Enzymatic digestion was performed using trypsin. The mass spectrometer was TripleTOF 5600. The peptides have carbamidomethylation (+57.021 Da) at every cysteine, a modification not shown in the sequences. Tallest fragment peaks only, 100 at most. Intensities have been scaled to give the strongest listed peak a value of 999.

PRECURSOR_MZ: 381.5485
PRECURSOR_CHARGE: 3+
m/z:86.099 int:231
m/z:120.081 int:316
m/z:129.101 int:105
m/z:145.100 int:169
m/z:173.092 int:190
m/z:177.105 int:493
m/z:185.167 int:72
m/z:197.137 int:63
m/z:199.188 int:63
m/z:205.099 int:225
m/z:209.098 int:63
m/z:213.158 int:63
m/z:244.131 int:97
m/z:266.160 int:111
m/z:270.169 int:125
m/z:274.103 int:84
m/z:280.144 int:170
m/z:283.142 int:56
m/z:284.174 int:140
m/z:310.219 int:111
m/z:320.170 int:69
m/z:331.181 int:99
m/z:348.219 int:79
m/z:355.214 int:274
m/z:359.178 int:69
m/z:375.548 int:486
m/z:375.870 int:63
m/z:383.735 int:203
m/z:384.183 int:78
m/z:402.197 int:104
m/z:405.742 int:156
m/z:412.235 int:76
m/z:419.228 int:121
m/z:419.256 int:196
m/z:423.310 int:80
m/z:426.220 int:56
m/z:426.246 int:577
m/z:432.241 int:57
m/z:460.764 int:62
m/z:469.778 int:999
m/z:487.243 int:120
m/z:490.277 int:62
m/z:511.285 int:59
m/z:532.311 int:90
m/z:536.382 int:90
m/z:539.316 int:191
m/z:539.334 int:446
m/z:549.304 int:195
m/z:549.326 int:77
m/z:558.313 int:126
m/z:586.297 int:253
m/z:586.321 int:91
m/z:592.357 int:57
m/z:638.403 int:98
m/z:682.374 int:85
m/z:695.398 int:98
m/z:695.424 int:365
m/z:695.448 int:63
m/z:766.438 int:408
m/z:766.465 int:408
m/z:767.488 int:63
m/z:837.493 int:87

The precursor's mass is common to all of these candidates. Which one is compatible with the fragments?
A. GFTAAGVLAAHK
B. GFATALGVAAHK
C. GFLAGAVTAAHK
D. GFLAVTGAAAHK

Chosen: A (GFTAAGVLAAHK). Compare the matched b and y ions: 14 for A, 9 for B, 5 for C and 5 for D.

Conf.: 99%
Peak labels: immonium L/I at 86.099, immonium F at 120.081, internal TA-CO at 145.100, internal TA at 173.092, a2 at 177.105, b2 at 205.099, internal TAA at 244.131, y5²⁺ at 270.169, internal AAH at 280.144, y2 at 284.174, y7²⁺ at 348.219, y3 at 355.214, b4-H2O at 359.178, p-H2O³⁺ at 375.548, p-NH3³⁺ at 375.870, y8²⁺ at 383.735, y9²⁺ at 419.256, y4 at 426.246, y10²⁺ at 469.778, y5 at 539.334, b7-H2O at 586.297, y6 at 638.403, y7 at 695.424, y8 at 766.465, y9 at 837.493